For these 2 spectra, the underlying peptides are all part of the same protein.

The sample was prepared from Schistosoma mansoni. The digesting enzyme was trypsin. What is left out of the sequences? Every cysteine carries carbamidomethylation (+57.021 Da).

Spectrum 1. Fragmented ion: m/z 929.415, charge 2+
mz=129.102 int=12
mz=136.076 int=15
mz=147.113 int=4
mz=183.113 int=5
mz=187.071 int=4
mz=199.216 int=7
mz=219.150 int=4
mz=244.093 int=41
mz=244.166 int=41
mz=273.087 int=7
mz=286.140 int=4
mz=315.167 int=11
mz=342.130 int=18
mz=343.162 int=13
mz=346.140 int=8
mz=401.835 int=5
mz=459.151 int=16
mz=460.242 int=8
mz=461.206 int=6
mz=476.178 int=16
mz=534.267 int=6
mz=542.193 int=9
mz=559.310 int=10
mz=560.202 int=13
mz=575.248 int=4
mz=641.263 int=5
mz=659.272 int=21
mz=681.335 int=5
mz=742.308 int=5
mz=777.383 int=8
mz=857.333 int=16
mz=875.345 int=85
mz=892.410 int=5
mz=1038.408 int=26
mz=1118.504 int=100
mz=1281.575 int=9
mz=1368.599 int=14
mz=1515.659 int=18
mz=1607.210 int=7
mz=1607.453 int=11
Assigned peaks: y1 +K = 147.113, y2 +P = 244.166, y4 +TD = 460.242, y5 +V = 559.310, y7 +SM = 777.383, y8 +D = 892.410, y10 +PE = 1118.504, y11 +Y = 1281.575, y12 +S = 1368.599, y13 +F = 1515.659, b3 +GGE = 244.093, b4 +V = 343.162, y1-H2O = 129.102, a4 = 315.167, int. GE = 187.071, int. GEV = 286.140, int. PED = 342.130, int. PEDSM = 560.202, int. PEDSMV = 659.272, Imm-Y = 136.076
Suggested sequence: GGEVFSYPEDSMVTDPK - 99%

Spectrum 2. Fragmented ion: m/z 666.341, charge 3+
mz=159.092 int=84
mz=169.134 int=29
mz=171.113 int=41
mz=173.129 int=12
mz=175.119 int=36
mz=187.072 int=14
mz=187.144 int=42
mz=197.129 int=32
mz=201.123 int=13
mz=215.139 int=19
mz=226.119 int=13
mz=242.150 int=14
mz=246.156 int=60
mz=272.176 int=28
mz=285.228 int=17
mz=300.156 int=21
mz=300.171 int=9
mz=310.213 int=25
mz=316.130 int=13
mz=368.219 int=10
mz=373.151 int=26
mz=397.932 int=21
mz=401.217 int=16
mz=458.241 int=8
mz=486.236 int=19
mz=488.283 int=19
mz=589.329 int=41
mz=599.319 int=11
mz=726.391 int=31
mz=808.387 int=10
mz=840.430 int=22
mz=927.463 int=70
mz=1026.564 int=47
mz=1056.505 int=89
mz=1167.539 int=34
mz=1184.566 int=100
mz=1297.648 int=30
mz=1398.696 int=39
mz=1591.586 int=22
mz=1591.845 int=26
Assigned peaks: y1 +R = 175.119, y2 +A = 246.156, y4 +LE = 488.283, y5 +T = 589.329, y6 +H = 726.391, y7 +N = 840.430, y8 +S = 927.463, y9 +E = 1056.505, y10 +Q = 1184.566, y11 +L = 1297.648, y12 +T = 1398.696, b2 +LG = 171.113, b3 +E = 300.156, b4 +W = 486.236, b5 +L = 599.319, y10-NH3 = 1167.539, a4 = 458.241, int. GE = 187.072, int. LT-CO = 187.144, int. LT-H2O = 197.129, int. LT = 215.139, int. LQ = 242.150, int. WL-CO = 272.176, int. WL = 300.171, int. EW = 316.130, int. GEW = 373.151, int. WLT = 401.217, Imm-W = 159.092
Suggested sequence: LGEWLTLQESNHTLEAR - 99%

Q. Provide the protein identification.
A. Ubiquitin carboxyl-terminal hydrolase (G4LXM5).

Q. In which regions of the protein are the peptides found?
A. GGEVFSYPEDSMVTDPK (261-277), LGEWLTLQESNHTLEAR (310-326).

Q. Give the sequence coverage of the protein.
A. Out of 916 residues, 34; that is 4%.